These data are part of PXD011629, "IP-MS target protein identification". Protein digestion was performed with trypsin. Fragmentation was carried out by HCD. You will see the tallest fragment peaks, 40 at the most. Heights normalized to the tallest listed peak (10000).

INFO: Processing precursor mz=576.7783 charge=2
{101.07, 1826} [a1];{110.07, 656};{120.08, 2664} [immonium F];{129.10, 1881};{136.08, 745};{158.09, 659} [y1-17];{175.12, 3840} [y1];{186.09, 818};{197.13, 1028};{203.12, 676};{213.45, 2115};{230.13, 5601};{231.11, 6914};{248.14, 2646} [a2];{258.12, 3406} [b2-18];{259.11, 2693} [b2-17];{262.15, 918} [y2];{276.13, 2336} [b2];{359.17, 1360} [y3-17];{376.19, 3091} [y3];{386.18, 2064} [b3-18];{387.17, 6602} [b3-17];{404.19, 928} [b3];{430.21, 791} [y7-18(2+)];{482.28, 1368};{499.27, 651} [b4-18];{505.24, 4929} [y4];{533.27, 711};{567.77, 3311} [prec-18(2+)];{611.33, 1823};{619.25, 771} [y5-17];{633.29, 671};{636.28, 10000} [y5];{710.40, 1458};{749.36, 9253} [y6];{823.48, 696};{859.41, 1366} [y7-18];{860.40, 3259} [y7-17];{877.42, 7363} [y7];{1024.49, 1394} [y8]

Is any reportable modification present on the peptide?
No reportable modification.

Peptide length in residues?
9 residues in total.

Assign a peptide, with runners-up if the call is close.
1. QFQLMENSR	confident

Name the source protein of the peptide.
PALM2-AKAP2 fusion protein (PALM2AKAP2, Q9Y2D5, Homo sapiens), residues 560 to 568.

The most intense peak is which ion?
The peak at m/z 636.28 belongs to y5, i.e. the last 5 residues (MENSR), charge 1+.